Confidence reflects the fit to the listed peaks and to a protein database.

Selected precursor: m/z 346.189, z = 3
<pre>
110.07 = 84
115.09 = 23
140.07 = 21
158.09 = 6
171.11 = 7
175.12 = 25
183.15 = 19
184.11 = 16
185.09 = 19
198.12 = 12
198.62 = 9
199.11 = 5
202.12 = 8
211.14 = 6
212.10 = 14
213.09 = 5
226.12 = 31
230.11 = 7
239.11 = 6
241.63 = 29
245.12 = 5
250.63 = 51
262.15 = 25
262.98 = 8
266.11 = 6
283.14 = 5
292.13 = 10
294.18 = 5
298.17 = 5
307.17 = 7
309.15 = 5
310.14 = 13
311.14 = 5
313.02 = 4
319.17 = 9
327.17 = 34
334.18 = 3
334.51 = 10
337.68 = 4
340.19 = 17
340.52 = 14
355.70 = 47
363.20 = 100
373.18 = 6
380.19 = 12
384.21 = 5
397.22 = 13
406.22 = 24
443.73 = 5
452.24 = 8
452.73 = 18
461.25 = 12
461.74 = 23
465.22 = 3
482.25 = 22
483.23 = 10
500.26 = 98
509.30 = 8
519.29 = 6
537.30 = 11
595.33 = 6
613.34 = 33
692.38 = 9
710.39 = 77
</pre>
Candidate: PQTPLHTSR 99%
PTMs: none; Elemental formula: C44H73N15O14; Theoretical neutral mass: 1035.5461 Da; Explained intensity: 81%; Bonds covered: 7 of 8; Protein match: MAP kinase-activated protein kinase 2 (MAPKAPK2, P49137); Position in protein: 332-340; Species: Homo sapiens
Explained peaks:
<pre>
110.07 = 84 <immonium H>
115.09 = 23 <n/a>
140.07 = 21 <n/a>
158.09 = 6 <y1-NH3>
171.11 = 7 <internal TP-CO>
175.12 = 25 <y1>
183.15 = 19 <internal PL-CO>
184.11 = 16 <n/a>
185.09 = 19 <n/a>
198.12 = 12 <a2>
198.62 = 9 <n/a>
199.11 = 5 <internal TP>
202.12 = 8 <internal QT-CO>
211.14 = 6 <internal PL>
212.10 = 14 <internal QT-H2O>
213.09 = 5 <n/a>
226.12 = 31 <b2>
230.11 = 7 <internal QT>
239.11 = 6 <internal HT>
241.63 = 29 <y4-H2O++>
245.12 = 5 <y2-NH3>
250.63 = 51 <y4++>
262.15 = 25 <y2>
262.98 = 8 <n/a>
266.11 = 6 <n/a>
283.14 = 5 <n/a>
292.13 = 10 <n/a>
294.18 = 5 <n/a>
298.17 = 5 <y5-H2O++>
307.17 = 7 <y5++>
309.15 = 5 <b3-H2O>
310.14 = 13 <b3-NH3>
311.14 = 5 <n/a>
313.02 = 4 <n/a>
319.17 = 9 <n/a>
327.17 = 34 <b3>
334.18 = 3 <n/a>
334.51 = 10 <n/a>
337.68 = 4 <b6++>
340.19 = 17 <prec-H2O+++>
340.52 = 14 <prec-NH3+++>
355.70 = 47 <y6++>
363.20 = 100 <y3>
373.18 = 6 <n/a>
380.19 = 12 <n/a>
384.21 = 5 <n/a>
397.22 = 13 <y7-H2O++>
406.22 = 24 <y7++>
443.73 = 5 <n/a>
452.24 = 8 <n/a>
452.73 = 18 <n/a>
461.25 = 12 <y8-H2O++>
461.74 = 23 <y8-NH3++>
465.22 = 3 <n/a>
482.25 = 22 <y4-H2O>
483.23 = 10 <y4-NH3>
500.26 = 98 <y4>
509.30 = 8 <n/a>
519.29 = 6 <b5-H2O>
537.30 = 11 <b5>
595.33 = 6 <y5-H2O>
613.34 = 33 <y5>
692.38 = 9 <y6-H2O>
710.39 = 77 <y6>
</pre>

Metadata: Sample organism: Homo sapiens. The experiment used HCD for fragmentation.